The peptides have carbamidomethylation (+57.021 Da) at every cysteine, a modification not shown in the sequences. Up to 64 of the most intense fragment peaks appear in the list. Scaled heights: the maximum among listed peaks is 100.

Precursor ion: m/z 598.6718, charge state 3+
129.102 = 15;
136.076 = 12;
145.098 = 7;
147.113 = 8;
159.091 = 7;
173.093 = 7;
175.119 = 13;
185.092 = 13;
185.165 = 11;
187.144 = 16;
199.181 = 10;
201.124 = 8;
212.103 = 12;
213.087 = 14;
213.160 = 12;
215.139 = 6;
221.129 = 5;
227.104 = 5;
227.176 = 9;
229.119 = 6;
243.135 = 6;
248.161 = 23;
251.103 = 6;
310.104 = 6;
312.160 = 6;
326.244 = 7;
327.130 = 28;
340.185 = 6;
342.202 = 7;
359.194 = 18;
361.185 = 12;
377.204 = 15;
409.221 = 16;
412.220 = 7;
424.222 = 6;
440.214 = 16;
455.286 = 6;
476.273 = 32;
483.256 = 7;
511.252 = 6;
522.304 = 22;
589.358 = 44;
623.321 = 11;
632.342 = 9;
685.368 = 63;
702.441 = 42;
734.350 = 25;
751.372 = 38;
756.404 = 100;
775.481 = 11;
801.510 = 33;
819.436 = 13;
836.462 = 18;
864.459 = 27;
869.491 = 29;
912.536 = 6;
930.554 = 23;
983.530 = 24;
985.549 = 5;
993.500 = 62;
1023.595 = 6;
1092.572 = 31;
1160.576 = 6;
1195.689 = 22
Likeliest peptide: KEHLDQLEVLLVETK, probability 99%
Modifications: none
Molecular formula: C80H136N20O26
Calculated monoisotopic mass: 1792.9935 Da
Share of listed intensity explained: 52%
Bonds covered: 10 of 14
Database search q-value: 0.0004
Protein's organism: Sordaria macrospora
Stretches of unproven order: K1-D5
Identified fragments:
  993.500 b(8)+
  589.358 y(5)+
  702.441 y(6)+
  751.372 b(6)+
  801.510 y(7)+
  476.273 y(4)+
  1092.572 b(9)+
  864.459 b(7)+
  734.350 b(6)-NH3+
  930.554 y(8)+
  248.161 y(2)+
  836.462 a(7)+
  359.194 y(3)-H2O+
  129.102 y(1)-H2O+
  377.204 y(3)+
  213.160 internal-VL
  623.321 b(5)+
  185.165 internal-VL-CO
  199.181 internal-LL-CO
  227.176 internal-LL
  147.113 y(1)+
  201.124 internal-LD-CO
  326.244 internal-VLL
  342.202 internal-LEV
  312.160 b(5)++
  243.135 internal-LE
  229.119 internal-LD
  912.536 y(8)-H2O+
  424.222 b(7)-NH3++
  215.139 internal-LE-CO
  455.286 internal-LEVL

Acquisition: The sample analysed here came from Sordaria macrospora. Recorded for this sample: material: mycelium; medium: biomalt maize medium (BMM), liquid; time: 3 days growth; extract: anti-TagRFP-T pulldown, in-gel tryptic digest. Enzyme: trypsin. Acquired on Q Exactive HF. Fragment m/z values are singly charged equivalents where a charge could be assigned, and as recorded otherwise.